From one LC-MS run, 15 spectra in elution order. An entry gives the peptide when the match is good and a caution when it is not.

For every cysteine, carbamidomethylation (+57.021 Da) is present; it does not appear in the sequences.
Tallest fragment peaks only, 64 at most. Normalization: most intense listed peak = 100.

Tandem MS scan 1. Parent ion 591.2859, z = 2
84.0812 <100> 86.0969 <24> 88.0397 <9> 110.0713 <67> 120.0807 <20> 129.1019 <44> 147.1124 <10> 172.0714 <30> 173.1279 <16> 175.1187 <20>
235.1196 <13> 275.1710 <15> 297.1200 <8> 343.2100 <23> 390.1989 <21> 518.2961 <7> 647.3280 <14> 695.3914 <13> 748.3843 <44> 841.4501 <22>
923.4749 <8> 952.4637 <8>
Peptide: NGGGFTEEITR at M+1
Reliability: confident, 99%
Annotation:
86.0969  immonium L/I
120.0807  immonium F
172.0714  b2
175.1187  y1
518.2961  y4
647.3280  y5
748.3843  y6
952.4637  y8

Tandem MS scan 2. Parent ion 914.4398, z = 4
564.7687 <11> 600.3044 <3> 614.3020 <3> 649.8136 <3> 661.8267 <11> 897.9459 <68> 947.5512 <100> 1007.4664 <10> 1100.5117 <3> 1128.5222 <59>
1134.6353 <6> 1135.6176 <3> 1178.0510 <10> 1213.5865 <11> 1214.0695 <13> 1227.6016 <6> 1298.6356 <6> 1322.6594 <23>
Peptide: EVGRLESEGGGGVAVGNADQTGAVDYSHQGQTHTLR at M+2
Reliability: possible, 50%
Next best: EVGRLESEGGGGVAVGN(deam)ADQTGAVDYSHQGQTHTLR at M+1, unlikely, 5%; other, possible, 45%
Annotation for the first candidate:
564.7687  b12^2+
614.3020  b13^2+
649.8136  b14^2+
1007.4664  y18^2+
1128.5222  b12
1178.0510  y22^2+
1213.5865  y23^2+
1227.6016  b13
1298.6356  b14

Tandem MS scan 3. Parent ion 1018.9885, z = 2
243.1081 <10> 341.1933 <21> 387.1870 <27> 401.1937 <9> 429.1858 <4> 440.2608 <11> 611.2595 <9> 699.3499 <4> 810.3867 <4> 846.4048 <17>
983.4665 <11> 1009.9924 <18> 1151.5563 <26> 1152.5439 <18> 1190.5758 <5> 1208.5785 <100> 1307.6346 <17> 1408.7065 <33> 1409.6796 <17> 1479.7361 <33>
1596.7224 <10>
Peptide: AGNWQATVGPAHFGSDVHGK at M+1
Reliability: confident, 99%
Annotation:
243.1081  b3
341.1933  y3
401.1937  a4
429.1858  b4
440.2608  y4
611.2595  b6-NH3
699.3499  y7
810.3867  b8-H2O
846.4048  y8
983.4665  y9
1009.9924  precursor-NH3^2+
1151.5563  y11
1190.5758  b12
1208.5785  y12
1307.6346  y13
1408.7065  y14
1479.7361  y15
1596.7224  b16

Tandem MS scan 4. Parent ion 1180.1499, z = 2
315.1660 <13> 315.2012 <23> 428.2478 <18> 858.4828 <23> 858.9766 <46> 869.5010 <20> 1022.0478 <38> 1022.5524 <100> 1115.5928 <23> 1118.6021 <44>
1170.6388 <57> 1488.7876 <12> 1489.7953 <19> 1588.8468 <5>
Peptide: SLNIVDKVIQEPLGGAHRDPAK at M+2
Reliability: probable, 90%
Annotation:
315.1660  b3
315.2012  y3
428.2478  b4
858.4828  y16^2+
858.9766  y16^2+ isotope
869.5010  b8
1022.0478  b19^2+
1022.5524  b19^2+ isotope
1118.6021  y11
1170.6388  precursor-NH3^2+
1488.7876  y14
1489.7953  y14 isotope

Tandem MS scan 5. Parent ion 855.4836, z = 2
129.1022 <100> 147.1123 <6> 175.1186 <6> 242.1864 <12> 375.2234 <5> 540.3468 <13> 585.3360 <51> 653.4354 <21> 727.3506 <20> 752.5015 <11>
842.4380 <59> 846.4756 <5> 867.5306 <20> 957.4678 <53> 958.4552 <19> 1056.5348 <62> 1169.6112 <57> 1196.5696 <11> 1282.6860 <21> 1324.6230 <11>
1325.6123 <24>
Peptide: KGLQLLVDGAEPEAIR at M+1
Reliability: probable, 90%
Annotation:
175.1186  y1
540.3468  b5
585.3360  y5
653.4354  b6
752.5015  b7
842.4380  y8
846.4756  precursor-NH3^2+
867.5306  b8
957.4678  y9
1056.5348  y10
1169.6112  y11
1282.6860  y12

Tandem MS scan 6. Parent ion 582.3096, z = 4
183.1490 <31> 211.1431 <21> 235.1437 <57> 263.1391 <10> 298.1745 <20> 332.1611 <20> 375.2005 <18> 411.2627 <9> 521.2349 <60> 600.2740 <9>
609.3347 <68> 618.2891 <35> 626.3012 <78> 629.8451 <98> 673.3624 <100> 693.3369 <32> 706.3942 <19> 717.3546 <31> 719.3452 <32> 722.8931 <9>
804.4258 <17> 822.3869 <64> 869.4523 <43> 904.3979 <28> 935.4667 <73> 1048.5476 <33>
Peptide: AQSPYAVYVSPLLIESGQHHK at M+2
Reliability: probable, 90%
Annotation:
183.1490  int. PL-CO
211.1431  int. PL
235.1437  int. VY-CO
263.1391  int. VY
298.1745  int. SPL
332.1611  int. PYA
600.2740  b6-H2O
618.2891  b6
629.8451  y11^2+
673.3624  y12^2+
693.3369  y6
717.3546  b7
722.8931  y13^2+
804.4258  y14^2+
822.3869  y7
935.4667  y8
1048.5476  y9

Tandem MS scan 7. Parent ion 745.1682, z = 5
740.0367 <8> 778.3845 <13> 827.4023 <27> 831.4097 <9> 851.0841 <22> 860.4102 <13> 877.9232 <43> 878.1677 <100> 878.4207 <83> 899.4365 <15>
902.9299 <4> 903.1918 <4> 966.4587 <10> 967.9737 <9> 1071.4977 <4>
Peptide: LVADWNKDEVAFDAVIHHGDSDQLRGVCQQVAK at M+1
Reliability: possible, 55%
Next best: LVADWN(deam)KDEVAFDAVIHHGDSDQLRGVCQQVAK, unlikely, 5%; other, possible, 40%
Annotation for the first candidate:
740.0367  y20^3+
778.3845  y21^3+
827.4023  y22^3+
851.0841  y23^3+
899.4365  y16^2+
967.9737  y17^2+
1071.4977  b9

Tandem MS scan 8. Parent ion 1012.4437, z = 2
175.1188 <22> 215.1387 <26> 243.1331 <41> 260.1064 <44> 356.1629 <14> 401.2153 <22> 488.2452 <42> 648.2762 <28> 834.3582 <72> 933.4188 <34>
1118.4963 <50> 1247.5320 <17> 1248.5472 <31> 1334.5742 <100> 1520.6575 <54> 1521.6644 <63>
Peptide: ELMQWSEGQVWCSPER at M+2
Reliability: probable, 95%
Annotation:
175.1188  y1
215.1387  a2
243.1331  b2
260.1064  int. MQ
356.1629  b3-H2O
401.2153  y3
488.2452  y4
648.2762  y5
834.3582  y6
933.4188  y7
1118.4963  y9
1247.5320  y10
1334.5742  y11
1520.6575  y12
1521.6644  y12 isotope

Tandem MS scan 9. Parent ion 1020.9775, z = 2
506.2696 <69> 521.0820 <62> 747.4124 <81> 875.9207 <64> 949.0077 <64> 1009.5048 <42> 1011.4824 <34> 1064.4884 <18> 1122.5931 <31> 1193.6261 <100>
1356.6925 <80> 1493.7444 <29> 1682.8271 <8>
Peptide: MGTPCHYALFDLQPSFR at M+1
Reliability: confident, 99%
Annotation:
506.2696  y4
747.4124  y6
875.9207  y14^2+
1009.5048  y8
1122.5931  y9
1193.6261  y10
1356.6925  y11
1493.7444  y12

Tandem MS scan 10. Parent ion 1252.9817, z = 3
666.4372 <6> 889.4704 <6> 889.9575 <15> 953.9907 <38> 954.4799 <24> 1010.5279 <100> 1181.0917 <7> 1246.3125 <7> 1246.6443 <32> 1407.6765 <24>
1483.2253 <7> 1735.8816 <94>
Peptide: EAFRLAEEEKPGAVHLELPEDIAAEQTDALPIPR at M+2
Reliability: possible, 60%
Next best: other, possible, 40%
Annotation:
666.4372  y6
889.4704  b16^2+
953.9907  b17^2+
1010.5279  b18^2+
1181.0917  b21^2+
1246.3125  precursor-H2O^3+
1246.6443  precursor-NH3^3+
1735.8816  y16

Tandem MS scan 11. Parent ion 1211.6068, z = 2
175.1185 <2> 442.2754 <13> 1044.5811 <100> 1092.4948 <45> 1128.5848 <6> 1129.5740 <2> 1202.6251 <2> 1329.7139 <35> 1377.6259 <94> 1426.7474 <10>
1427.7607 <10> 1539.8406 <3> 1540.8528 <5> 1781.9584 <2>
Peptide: AYEAVTRGEDGIDPAELQALFR at M+1
Reliability: possible, 60%
Next best: other, possible, 40%
Annotation:
175.1185  y1
1044.5811  y9
1092.4948  b10
1329.7139  y12
1377.6259  b13

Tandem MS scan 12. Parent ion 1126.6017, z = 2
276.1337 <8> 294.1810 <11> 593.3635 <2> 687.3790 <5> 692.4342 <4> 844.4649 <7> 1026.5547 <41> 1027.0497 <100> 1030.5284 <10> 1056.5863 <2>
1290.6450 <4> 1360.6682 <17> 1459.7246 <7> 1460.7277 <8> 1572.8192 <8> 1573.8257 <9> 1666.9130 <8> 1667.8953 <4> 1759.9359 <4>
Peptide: PTPPVSVLVAQMGEGPAPLYAR at M+2
Reliability: probable, 90%
Annotation:
294.1810  int. PPV
593.3635  int. PPVSVL
844.4649  y8
1026.5547  y20^2+
1027.0497  y20^2+ isotope
1030.5284  y10
1360.6682  y13
1459.7246  y14
1460.7277  y14 isotope
1572.8192  y15
1573.8257  y15 isotope

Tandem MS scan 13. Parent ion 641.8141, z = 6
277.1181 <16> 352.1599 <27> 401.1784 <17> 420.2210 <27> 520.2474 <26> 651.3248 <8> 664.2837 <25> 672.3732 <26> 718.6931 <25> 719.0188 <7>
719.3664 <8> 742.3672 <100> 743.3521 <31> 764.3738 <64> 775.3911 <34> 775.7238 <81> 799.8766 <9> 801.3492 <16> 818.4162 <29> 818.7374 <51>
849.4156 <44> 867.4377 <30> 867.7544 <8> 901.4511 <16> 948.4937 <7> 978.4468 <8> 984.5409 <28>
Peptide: VDHPAPFMTFTFEVAEEWKTRVPEVVHEDGTSR at M+2
Reliability: probable, 90%
Annotation:
277.1181  int. FE
352.1599  b3
401.1784  y7^2+
420.2210  y4
520.2474  b5
664.2837  y6
718.6931  y18^3+
742.3672  y19^3+
764.3738  b7
775.3911  y20^3+
775.7238  y20^3+ isotope
801.3492  y7
818.4162  y21^3+
867.4377  y22^3+
948.4937  y16^2+
978.4468  b9-H2O

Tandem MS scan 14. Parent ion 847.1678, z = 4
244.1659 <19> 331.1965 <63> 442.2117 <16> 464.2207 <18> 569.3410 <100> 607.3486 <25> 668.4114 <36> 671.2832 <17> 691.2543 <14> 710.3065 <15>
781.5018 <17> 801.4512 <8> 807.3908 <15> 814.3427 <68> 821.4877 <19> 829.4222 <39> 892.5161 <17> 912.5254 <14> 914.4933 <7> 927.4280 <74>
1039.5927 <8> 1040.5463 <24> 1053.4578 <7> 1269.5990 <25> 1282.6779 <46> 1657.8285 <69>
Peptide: GHGFSAQELLGGDPAM(ox)AAPFMGGEFATIYLSPK at M+2
Reliability: probable, 90%
Annotation:
244.1659  y2
331.1965  y3
464.2207  b9^2+
607.3486  y5
814.3427  b8
821.4877  y7
829.4222  y15^2+
892.5161  y8
927.4280  b9
1039.5927  y9
1269.5990  b13
1282.6779  y12
1657.8285  y15

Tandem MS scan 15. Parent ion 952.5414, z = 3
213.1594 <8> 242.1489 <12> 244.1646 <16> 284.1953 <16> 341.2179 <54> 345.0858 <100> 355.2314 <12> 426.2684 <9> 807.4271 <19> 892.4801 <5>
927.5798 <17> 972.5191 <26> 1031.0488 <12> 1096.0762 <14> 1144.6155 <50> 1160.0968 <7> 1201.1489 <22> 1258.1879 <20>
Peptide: IVQIIGAVIDVEFPRDVVPSVYNALK at M+1
Reliability: unlikely, 30%
Next best: IVQIIGAVIDVEFPRDVVPNVYSALK at M+1, unlikely, 30%; other, possible, 40%
Annotation for the first candidate:
213.1594  b2
242.1489  int. IGA
284.1953  int. IIG
341.2179  b3
355.2314  int. QII
1031.0488  y18^2+
1144.6155  y21^2+
1201.1489  y22^2+

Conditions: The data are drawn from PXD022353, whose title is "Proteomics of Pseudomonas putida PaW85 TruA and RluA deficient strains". This sample is of Pseudomonas putida KT2440 origin. Protease: trypsin. Which instrument? LTQ Orbitrap XL.